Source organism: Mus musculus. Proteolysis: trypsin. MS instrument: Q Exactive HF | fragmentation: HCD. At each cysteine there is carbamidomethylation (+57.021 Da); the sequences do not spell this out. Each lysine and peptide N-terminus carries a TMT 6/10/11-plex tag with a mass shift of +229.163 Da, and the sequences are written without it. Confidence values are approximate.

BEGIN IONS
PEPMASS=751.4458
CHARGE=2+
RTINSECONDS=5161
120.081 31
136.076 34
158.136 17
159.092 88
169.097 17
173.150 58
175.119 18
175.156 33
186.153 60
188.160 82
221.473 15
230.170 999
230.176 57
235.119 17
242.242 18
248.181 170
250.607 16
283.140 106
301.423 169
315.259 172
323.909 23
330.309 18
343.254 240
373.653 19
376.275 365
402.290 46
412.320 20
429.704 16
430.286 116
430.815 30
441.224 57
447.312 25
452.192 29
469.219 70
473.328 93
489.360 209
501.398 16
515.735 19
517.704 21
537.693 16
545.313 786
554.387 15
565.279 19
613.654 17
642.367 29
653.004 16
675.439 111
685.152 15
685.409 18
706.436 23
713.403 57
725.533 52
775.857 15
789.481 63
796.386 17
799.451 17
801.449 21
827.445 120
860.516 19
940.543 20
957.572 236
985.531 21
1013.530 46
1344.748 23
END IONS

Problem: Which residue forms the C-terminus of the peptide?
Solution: K = lysine.

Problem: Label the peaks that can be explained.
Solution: 159.092 (imm. W); 169.097 (internal-PA); 230.170 (tag ion); 283.140 (internal-PAN); 315.259 (a1); 343.254 (b1); 376.275 (y1); 402.290 (a2); 430.286 (b2); 469.219 (internal-PANW); 489.360 (y2); 545.313 (b3); 642.367 (b4); 675.439 (y3); 685.409 (a5); 713.403 (b5); 789.481 (y4); 799.451 (a6); 827.445 (b6); 860.516 (y5); 940.543 (y6-NH3); 957.572 (y6); 985.531 (a7); 1013.530 (b7)

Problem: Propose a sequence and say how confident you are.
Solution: {"LSDPANWLK": "near certain, 99%"}

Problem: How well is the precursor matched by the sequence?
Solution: Error +4.3 ppm vs. calculated m/z 751.4426.